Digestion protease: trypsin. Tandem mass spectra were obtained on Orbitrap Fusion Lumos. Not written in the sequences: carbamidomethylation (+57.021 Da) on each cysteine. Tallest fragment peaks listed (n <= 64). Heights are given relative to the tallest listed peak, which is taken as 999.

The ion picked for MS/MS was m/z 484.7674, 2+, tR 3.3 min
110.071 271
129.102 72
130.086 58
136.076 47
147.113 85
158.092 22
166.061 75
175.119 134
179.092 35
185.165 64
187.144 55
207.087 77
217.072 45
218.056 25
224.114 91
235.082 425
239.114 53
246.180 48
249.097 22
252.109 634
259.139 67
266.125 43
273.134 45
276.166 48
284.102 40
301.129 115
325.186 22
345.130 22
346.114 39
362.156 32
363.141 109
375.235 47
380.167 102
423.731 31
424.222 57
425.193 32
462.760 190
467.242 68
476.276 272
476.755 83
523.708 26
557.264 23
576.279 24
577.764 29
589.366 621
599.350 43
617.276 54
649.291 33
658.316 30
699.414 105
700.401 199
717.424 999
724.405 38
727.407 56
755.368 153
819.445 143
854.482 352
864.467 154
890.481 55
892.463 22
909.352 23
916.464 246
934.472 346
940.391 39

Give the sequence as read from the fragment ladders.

Charge 2+ and m/z 484.7674 put the neutral mass of the precursor at 967.520 Da.

Here is the y series, read from the C-terminus and starting from water plus a proton (19.018):
y1 175.119: +156.101 = R
y2 276.166: +101.047 = T
y3 375.235: +99.069 = V
y5 589.366: +214.131 = possibly L/I + T (order not shown)
y6 717.424: +128.058 = Q
y7 854.482: +137.058 = H
How far from the last y ion to MH+? 114.05 = N

The b-ion series, read from the N-terminus, with a start of 1.007 (one proton):
b2 252.109: +251.102 = possibly H + N (order not shown)
b3 380.167: +128.058 = Q

Result: NHQ{214.131}VTR, incomplete where a mass is shown.

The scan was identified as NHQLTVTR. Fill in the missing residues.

LT weighs 214.132, for the gap of 214.131.
Whole peptide: calculated 967.520 Da, measured 967.520.

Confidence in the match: very high
Annotated peaks: imm. H = 110.071, y1-NH3 = 158.092, y1 = 175.119, a2 = 224.114, b2-NH3 = 235.082, b2 = 252.109, y2-NH3 = 259.139, int HQ = 266.125, y2 = 276.166, b3-H2O = 362.156, b3-NH3 = 363.141, y3 = 375.235, b3 = 380.167, y5 = 589.366, y6-H2O = 699.414, y6-NH3 = 700.401, y6 = 717.424, y7 = 854.482